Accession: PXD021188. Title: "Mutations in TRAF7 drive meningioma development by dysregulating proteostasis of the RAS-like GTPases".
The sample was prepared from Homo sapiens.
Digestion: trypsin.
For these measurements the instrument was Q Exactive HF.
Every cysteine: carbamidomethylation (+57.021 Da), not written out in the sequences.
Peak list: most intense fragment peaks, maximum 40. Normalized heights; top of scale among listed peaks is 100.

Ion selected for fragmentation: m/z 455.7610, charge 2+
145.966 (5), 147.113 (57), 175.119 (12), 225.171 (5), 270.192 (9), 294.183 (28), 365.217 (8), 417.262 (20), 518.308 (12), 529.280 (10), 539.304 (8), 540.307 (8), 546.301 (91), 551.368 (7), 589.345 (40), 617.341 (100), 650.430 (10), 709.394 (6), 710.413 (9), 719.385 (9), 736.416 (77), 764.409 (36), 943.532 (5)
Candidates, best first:
* RIFEAFK - almost certain, 99%
Elemental formula: C44H67N11O10; Calculated mass: 909.5072 Da; Explained intensity: 85%; Cleavages seen: 5 of 6; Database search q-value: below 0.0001; Protein match: Splicing factor 3B subunit 2 (SF3B2, Q13435); Residues: 388-394; Stretches of unproven order: R1-I2
Ion assignments: 147.113 is y1, 294.183 is y2, 365.217 is y3, 270.192 is b2, 417.262 is b3, 546.301 is b4, 617.341 is b5, 764.409 is b6, 529.280 is b4-NH3, 518.308 is a4, 589.345 is a5, 736.416 is a6